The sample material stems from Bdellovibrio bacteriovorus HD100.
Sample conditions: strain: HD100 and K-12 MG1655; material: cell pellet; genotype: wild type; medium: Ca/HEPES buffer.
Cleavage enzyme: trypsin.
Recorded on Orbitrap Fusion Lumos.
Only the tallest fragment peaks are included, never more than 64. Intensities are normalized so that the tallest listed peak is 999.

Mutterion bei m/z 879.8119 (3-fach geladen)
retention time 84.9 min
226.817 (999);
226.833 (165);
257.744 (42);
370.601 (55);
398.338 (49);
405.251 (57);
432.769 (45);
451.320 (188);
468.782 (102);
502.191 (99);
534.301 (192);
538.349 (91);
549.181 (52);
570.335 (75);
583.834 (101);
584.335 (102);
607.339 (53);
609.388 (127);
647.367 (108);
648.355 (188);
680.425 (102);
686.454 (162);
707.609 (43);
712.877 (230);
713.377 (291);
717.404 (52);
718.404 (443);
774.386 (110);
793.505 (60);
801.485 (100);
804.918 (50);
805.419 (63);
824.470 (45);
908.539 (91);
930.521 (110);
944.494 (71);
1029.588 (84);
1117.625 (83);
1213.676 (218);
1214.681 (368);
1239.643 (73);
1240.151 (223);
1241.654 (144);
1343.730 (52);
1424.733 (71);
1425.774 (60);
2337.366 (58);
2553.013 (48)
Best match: [TMTpro]-RFQTVMVEEPSVEDAITILR
Assignment confidence: highly likely, 90%
Other contenders: none
Mods: a TMTpro tag on the N-terminus
Molecular formula: C110[13C]7H194N28[15N]2O36S
Mass error: -1.1 ppm
Cleavages seen: 9 of 19
Protein: Chaperone protein ClpB (clpB, Q6MIV0)
Measured neutral mass: 2636.414 Da
Stretches of unproven order: R1-V5, P10-S11, A15-R20
Matched peaks:
  468.782 b(5)++
  534.301 b(6)++
  583.834 b(7)++
  584.335 b(7)++ 13C
  607.339 y(11)++
  648.355 b(8)++
  686.454 y(6)
  712.877 b(9)++
  713.377 b(9)++ 13C
  801.485 y(7)
  804.918 b(11)++
  805.419 b(11)++ 13C
  930.521 y(8)
  1029.588 y(9)
  1213.676 y(11)
  1424.733 b(9)